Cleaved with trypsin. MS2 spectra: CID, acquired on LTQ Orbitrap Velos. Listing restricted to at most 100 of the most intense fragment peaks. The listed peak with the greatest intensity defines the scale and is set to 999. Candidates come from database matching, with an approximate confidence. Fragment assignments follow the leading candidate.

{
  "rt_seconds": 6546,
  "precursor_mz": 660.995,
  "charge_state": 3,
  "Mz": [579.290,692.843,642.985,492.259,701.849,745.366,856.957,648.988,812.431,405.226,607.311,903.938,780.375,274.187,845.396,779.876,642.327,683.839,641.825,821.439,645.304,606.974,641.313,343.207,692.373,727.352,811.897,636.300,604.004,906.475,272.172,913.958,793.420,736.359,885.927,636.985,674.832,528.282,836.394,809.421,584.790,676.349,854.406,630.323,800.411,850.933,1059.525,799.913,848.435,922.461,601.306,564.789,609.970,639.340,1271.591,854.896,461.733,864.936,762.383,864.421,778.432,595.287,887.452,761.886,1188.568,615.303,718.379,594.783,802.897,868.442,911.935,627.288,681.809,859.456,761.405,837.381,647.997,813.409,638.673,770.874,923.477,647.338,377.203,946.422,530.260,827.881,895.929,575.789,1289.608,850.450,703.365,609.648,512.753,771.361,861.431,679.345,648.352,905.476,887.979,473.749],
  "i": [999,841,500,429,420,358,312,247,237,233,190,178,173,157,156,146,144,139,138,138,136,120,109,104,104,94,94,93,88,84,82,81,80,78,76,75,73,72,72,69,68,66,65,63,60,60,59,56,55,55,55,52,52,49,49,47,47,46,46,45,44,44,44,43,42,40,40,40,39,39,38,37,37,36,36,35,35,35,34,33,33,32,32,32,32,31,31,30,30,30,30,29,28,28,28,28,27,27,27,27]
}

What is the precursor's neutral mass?
It comes to 1979.963 Da, via (m/z − 1.00728) × 3.

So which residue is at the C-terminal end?
Arginine (R).

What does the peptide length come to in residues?
Number of residues: 18.

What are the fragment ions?
274.187 → y2
405.226 → y3
461.733 → y8²⁺
492.259 → y4
579.290 → y5
639.340 → y11²⁺
692.373 → y6
793.420 → y7
802.897 → y14-H2O²⁺
811.897 → y14²⁺
868.442 → y15²⁺
922.461 → y8
946.422 → b9
1059.525 → b10
1188.568 → b11
1271.591 → b12-H2O
1289.608 → b12

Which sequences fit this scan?
1) GSTLTDEEIIETISSMVR | 0.99

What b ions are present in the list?
b9, b10, b11 and b12.

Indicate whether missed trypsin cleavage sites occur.
It has none.